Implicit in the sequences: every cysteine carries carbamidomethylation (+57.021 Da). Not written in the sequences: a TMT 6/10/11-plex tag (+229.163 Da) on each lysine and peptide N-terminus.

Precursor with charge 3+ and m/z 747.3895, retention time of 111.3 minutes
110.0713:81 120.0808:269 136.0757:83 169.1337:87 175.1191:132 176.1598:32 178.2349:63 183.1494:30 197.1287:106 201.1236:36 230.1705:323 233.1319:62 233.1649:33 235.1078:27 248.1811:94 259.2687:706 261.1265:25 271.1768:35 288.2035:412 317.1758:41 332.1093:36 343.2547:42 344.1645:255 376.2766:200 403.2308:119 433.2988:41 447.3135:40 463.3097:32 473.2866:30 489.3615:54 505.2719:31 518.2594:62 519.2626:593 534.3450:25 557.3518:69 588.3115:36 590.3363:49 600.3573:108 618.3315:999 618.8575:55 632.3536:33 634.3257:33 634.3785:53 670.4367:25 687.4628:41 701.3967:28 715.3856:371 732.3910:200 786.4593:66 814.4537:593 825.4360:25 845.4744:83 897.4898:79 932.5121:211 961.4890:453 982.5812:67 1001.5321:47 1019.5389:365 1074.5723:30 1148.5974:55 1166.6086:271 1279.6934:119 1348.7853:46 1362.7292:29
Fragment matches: y1 +R = 175.1191; y2 +L = 288.2035; y3 +D = 403.2308; y4 +D = 518.2594; y6 +IT = 732.3910; y7 +L = 845.4744; y8 +S = 932.5121; y9 +S = 1019.5389; y10 +F = 1166.6086; y11 +I = 1279.6934; b3 +SSD = 519.2626; b4 +V = 618.3315; b5 +P = 715.3856; b6 +V = 814.4537; b7 +M[Oxidation] = 961.4890; b8 +I = 1074.5723; y2-NH3 = 271.1768; y9-H2O = 1001.5321; y10-H2O = 1148.5974; y12-CH4SO = 1362.7292; b7-CH4SO = 897.4898; a4 = 590.3363; a6 = 786.4593; int. VP-CO = 169.1337; int. VP = 197.1287; int. SL = 201.1236; int. M[Oxidation]I-CO = 233.1319; int. FS = 235.1078; int. M[Oxidation]I = 261.1265; int. TDD = 332.1093; int. PVM[Oxidation] = 344.1645; immonium F = 120.0808; intact tag = 230.1705
Sequence: SSDVPVM[Oxidation]IFSSLITDDLR [0.90]
Chemical formula: C95[13C]4H163N22[15N]O33S | Monoisotopic mass: 2239.1609 Da | Cleavages seen: 14 of 17 | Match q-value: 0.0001 | Taxon: Bacillus subtilis | Measured neutral mass: 2239.147 Da | Order not fixed by the main ion series: S1-D3, I13-T14

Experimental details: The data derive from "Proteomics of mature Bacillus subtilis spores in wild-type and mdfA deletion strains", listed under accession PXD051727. In terms of species, the sample is from Bacillus subtilis PY79. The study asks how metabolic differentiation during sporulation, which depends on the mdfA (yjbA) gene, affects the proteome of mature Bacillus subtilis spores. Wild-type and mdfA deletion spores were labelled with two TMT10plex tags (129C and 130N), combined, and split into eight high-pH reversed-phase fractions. The protein sample was treated with trypsin for digestion. Tandem mass spectra were obtained on Orbitrap Fusion.